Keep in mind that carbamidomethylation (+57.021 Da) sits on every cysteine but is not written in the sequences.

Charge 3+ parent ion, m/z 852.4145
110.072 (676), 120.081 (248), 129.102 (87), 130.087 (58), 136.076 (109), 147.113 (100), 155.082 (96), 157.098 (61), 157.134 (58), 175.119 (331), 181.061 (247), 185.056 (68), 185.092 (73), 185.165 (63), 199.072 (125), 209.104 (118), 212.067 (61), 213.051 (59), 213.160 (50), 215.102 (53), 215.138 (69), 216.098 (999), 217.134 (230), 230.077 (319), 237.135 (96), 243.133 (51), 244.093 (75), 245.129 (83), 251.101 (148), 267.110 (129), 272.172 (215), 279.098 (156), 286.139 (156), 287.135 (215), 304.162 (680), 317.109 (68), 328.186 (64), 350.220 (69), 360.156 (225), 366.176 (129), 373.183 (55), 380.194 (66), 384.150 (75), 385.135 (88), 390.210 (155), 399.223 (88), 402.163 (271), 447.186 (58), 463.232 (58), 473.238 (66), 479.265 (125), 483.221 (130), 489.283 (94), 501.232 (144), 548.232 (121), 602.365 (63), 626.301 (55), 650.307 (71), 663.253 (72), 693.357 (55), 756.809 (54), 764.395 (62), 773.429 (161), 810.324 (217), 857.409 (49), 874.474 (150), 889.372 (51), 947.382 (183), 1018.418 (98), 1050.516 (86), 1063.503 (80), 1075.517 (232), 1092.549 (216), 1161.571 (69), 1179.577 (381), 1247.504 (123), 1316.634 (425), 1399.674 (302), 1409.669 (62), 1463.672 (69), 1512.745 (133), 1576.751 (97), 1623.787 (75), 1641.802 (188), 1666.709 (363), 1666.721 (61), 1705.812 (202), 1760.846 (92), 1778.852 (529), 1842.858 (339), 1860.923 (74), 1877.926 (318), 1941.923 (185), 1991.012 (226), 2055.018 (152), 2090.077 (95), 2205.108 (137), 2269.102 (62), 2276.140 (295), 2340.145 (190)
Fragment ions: 216.10 b2; 110.07 Imm-H; 1778.85 y15-CH4SO; 1316.63 y11; 1179.58 y10; 1842.86 y15; 175.12 y1; 1877.93 y16-CH4SO; 1399.67 y12-CH4SO; 2276.14 y20-CH4SO; 402.16 b4; 1075.52 y9-NH3; 1991.01 y17-CH4SO; 287.14 b3; 1705.81 y14; 2340.15 y20; 1641.80 y14-CH4SO; 1941.92 y16; 773.43 y7; 286.14 internal-ADV; 390.21 y3; 2055.02 y17; 874.47 y8; 501.23 b5; 2205.11 y19-CH4SO; 483.22 b5-H2O; 366.18 internal-VHE; 267.11 internal-HE; 199.07 b2-NH3; 479.27 internal-IVHE; 1576.75 y13; 237.14 internal-VH; 2090.08 y18-CH4SO; 489.28 y4; 385.14 b4-NH3; 399.22 internal-ADVI; 384.15 b4-H2O; 650.31 y11-NH3²⁺; 215.14 internal-EI-CO; 1161.57 y10-H2O; 350.22 internal-IVH; 473.24 a5; 380.19 internal-HEI; 328.19 internal-DVI; 185.17 internal-VI-CO; 602.37 y5; 2269.10 y19; 373.18 y3-NH3; 215.10 internal-DV; 243.13 internal-EI; 213.16 internal-VI
Call: SQADVIVHEIM[+15.9949]HSW[+31.9898]TGNLVTNR (fairly confident)
PTMs: oxidation on M11 and dioxidation on W14 | Theoretical neutral mass: 2554.2234 Da | Mass error: -0.7 ppm | Share of listed intensity explained: 60% | Backbone bonds with an ion: 16 of 21 | From protein: Leukotriene A-4 hydrolase isoform X1 (LOC118266432, A0A9R0EHW0) | Order not shown by the fragments: S1-Q2, I10-M11, S13-W14, G16-N17, T20-N21

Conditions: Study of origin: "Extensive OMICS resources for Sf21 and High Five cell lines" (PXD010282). The study covers Spodoptera frugiperda and Trichoplusia ni. Conditions of this sample: strain: Sf21; material: cells; extract: tryptic peptides, high pH reversed-phase prefractionated; method: MaxQuant Andromeda peak list, HCD FTMS. Protein digestion was performed with trypsin. Fragment peaks have been charge-reduced to 1+ wherever their charge could be determined.